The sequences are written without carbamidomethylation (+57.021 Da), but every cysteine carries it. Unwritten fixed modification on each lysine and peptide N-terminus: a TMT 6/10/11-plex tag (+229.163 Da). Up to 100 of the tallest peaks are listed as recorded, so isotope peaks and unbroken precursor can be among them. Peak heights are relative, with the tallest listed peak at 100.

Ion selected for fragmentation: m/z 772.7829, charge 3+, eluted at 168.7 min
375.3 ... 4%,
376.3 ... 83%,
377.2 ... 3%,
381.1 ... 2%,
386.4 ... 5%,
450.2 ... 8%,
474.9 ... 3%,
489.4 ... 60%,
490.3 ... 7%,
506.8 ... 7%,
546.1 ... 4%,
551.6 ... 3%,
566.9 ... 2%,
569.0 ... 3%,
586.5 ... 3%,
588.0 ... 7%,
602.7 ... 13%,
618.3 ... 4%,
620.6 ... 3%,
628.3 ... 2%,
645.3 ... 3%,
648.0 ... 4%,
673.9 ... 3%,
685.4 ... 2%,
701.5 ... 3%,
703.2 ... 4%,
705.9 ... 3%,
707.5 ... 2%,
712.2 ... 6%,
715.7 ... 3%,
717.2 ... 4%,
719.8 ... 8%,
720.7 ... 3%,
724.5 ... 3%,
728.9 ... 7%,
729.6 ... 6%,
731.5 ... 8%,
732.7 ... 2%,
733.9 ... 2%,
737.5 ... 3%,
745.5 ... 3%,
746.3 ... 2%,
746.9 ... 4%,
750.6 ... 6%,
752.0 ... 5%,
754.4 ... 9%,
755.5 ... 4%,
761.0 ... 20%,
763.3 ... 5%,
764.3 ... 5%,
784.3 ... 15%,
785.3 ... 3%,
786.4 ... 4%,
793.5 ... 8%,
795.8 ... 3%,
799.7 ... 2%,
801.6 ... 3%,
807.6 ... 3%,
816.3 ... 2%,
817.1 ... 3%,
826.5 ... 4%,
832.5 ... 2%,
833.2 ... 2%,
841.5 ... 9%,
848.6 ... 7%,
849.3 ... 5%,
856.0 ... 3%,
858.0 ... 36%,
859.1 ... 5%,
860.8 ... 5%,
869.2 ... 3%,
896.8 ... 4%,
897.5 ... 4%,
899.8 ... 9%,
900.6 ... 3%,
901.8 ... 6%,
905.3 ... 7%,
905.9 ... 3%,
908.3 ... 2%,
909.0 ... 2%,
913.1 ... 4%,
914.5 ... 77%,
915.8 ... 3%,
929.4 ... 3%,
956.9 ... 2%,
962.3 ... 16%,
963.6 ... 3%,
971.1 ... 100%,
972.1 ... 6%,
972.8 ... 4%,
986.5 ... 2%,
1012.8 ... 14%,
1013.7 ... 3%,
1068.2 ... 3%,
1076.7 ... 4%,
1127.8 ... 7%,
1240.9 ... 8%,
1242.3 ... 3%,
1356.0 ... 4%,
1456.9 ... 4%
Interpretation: GVELSALLDLN(+0.98)TEELIK [highly likely]
Mods: deamidation on N11; Chemical formula: C98[13C]8H180N20[15N]2O34; Share of listed intensity explained: 57%; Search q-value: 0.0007; Organism: Paratrimastix pyriformis; Observed mass: 2315.327 Da; Stretches of unproven order: G1-V2, E3-L7
Fragment matches: 376.3 y1, 377.2 y1 M+1, 386.4 b2, 450.2 b7^2, 489.4 y2, 490.3 y2 M+1, 602.7 y3, 858.0 b14^2, 899.8 b7, 900.6 b7 M+1, 914.5 b15^2, 962.3 b16-H2O^2, 971.1 b16^2, 1012.8 b8, 1013.7 b8 M+1, 1076.7 y7, 1127.8 b9, 1240.9 b10, 1356.0 b11, 1456.9 b12

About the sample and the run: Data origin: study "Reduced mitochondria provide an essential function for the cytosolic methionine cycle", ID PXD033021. Material from Paratrimastix pyriformis was analysed. Conditions of this sample: material: cells; tmt channels: differential centrifugation subcellular fractions (LOPIT). For digestion, trypsin was used. Acquired on Orbitrap Fusion with CID. MS2 resolution: low (0.5 m/z tolerance).